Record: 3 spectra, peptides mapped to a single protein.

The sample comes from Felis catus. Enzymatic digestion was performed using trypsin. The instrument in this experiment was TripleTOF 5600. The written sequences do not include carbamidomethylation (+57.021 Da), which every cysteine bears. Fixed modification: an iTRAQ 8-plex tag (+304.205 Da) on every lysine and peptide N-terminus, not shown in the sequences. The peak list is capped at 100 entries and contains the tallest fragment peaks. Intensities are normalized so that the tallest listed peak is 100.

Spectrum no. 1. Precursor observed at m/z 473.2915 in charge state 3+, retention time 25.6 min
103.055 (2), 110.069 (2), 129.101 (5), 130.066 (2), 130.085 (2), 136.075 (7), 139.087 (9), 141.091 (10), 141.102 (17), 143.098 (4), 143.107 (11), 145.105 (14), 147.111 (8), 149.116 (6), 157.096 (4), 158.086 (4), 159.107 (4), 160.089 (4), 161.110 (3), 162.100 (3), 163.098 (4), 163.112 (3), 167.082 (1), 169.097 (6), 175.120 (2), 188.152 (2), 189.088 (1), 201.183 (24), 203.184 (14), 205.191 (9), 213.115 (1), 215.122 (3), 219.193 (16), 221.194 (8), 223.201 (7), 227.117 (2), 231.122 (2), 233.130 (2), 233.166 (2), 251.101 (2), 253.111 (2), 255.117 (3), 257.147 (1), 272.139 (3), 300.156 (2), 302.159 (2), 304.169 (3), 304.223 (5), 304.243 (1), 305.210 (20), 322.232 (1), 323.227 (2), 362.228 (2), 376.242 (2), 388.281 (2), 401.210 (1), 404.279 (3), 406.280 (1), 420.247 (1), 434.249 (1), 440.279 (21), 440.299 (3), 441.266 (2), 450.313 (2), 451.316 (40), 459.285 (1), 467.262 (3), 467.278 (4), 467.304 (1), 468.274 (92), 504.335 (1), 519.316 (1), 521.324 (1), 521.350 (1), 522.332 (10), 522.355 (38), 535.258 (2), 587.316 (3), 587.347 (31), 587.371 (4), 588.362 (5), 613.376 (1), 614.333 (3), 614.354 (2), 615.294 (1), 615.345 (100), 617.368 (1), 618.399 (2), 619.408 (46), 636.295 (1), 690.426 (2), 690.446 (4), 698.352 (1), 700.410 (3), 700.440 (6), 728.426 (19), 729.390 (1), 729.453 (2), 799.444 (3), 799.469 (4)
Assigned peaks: 451.32 y1 +K, 522.36 y2 +A, 619.41 y3 +P, 690.45 y4 +A, 468.27 b1 +Y, 615.35 b2 +F, 728.43 b3 +I, 799.47 b4 +A, 440.28 a1, 587.35 a2, 700.44 a3, 141.10 internal AP-CO, 169.10 internal AP, 136.08 imm. Y, 305.21 cleaved tag
Peptide call: YFIAPAK
Confidence in the match: high, 99%

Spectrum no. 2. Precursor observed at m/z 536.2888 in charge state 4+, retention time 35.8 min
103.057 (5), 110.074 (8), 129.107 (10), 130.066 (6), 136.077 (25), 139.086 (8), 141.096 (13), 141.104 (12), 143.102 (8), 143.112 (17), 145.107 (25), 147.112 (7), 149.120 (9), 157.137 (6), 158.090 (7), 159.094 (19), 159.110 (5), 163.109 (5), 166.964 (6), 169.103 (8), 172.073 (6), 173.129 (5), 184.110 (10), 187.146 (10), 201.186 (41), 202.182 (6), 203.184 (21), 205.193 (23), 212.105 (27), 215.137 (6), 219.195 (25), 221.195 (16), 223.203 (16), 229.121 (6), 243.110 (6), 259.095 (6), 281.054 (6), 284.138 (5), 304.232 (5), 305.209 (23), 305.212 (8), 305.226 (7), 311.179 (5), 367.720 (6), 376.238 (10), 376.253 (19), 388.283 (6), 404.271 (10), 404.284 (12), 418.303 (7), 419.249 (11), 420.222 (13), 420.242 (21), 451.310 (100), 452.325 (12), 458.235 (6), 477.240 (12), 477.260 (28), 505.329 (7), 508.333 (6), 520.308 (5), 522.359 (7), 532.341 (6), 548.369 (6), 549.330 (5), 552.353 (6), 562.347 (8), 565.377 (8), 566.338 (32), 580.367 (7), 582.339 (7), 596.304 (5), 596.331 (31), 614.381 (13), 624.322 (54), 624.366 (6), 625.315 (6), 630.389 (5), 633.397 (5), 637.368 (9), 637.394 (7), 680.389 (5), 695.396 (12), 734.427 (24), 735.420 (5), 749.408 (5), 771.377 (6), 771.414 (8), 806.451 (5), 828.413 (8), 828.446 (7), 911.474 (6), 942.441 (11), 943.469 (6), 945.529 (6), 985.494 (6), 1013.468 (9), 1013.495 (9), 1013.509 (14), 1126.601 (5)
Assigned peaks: 451.31 y1 +K, 566.34 y2 +D, 637.39 y3 +A, 734.43 y4 +P, 367.72 y4^2+, 945.53 y6 +PN, 420.24 b1 +D, 477.26 b2 +G, 624.32 b3 +F, 828.41 b5 +FG, 1013.50 b7 +NA, 1126.60 b8 +L, 596.33 a3, 985.49 a7, 243.11 internal GNA, 305.21 cleaved tag
Peptide call: DGFFGNALAPNPADK
Confidence in the match: high, 99%

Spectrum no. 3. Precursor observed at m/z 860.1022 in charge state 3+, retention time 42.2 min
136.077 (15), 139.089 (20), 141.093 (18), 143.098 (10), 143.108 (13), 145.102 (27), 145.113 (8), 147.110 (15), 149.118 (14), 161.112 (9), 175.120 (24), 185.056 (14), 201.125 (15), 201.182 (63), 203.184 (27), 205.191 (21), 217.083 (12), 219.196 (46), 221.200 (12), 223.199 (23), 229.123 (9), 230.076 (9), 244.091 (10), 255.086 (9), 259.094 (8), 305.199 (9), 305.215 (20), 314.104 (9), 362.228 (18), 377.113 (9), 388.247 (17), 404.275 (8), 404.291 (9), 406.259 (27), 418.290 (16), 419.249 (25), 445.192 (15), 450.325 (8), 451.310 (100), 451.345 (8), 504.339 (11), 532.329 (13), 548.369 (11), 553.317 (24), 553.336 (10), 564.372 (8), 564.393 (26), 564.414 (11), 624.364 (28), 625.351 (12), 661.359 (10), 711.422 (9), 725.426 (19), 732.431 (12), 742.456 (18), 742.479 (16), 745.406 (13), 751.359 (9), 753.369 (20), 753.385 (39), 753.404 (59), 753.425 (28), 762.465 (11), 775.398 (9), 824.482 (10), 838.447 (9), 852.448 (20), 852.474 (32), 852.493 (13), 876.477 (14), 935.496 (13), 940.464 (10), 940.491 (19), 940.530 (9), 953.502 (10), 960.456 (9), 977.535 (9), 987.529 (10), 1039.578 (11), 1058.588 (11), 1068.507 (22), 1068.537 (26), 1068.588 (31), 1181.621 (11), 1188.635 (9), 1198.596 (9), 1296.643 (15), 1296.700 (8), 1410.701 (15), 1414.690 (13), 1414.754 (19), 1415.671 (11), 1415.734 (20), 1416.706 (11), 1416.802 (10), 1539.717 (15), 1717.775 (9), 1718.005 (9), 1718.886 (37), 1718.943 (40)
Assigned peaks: 451.31 y1 +K, 564.39 y2 +L, 711.42 y3 +M(ox), 940.49 y5 +ND, 1039.58 y6 +V, 406.26 b1 +T, 553.34 b2 +F, 624.36 b3 +A, 753.40 b4 +E, 852.47 b5 +V, 953.50 b6 +T, 1068.54 b7 +D, 1181.62 b8 +L, 1296.64 b9 +D, 1410.70 b10 +N, 1539.72 b11 +E, 762.47 y4-CH4SO, 935.50 b6-H2O, 824.48 a5, 377.11 internal NDM(ox), 445.19 internal EVTD
Peptide call: TFAEVTDLDNEVNDM(ox)LK
Confidence in the match: high, 99%

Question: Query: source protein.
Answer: Laminin subunit gamma 1 (LAMC1, A0ABI7WDT1).